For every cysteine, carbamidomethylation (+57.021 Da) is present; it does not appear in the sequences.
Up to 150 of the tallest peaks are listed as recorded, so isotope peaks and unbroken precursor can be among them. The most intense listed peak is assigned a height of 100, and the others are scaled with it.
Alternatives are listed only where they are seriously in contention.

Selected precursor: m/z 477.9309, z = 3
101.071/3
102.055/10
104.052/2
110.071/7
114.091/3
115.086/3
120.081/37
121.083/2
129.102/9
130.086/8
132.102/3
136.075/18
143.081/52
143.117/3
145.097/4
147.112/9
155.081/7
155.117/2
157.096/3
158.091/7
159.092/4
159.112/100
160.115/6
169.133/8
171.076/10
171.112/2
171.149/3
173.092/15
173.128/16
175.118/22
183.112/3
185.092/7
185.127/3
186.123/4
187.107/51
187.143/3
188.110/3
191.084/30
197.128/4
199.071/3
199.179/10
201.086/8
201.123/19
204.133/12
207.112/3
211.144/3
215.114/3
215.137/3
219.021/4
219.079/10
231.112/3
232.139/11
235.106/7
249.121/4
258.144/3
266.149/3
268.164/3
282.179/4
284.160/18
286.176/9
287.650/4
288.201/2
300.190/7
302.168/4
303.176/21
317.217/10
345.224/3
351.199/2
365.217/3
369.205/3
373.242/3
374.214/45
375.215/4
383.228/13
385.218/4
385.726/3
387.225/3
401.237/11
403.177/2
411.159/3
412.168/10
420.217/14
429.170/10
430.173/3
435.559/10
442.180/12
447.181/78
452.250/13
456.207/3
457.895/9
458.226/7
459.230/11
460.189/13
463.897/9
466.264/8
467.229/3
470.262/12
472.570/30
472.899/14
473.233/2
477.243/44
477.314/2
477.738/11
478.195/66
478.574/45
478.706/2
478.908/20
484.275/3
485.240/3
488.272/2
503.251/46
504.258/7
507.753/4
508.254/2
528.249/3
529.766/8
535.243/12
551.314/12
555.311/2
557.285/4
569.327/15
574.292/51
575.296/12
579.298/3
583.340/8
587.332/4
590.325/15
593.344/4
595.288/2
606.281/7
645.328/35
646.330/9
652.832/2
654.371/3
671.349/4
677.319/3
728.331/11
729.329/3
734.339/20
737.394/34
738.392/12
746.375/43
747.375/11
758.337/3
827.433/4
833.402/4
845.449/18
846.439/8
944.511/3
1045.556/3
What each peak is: nothing assigned
Rank 1: not identified

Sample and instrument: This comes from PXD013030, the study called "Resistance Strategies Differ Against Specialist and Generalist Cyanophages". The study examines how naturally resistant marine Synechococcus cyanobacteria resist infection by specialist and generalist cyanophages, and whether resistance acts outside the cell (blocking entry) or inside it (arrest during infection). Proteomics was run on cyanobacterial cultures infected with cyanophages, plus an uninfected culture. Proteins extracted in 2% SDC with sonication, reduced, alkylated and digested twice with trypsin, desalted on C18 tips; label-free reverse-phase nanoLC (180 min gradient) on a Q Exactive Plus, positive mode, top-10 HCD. Experimental condition: organism: Synechococcus; treatment: cyanophage infection. Protein cleavage by trypsin. Fragmentation type: HCD.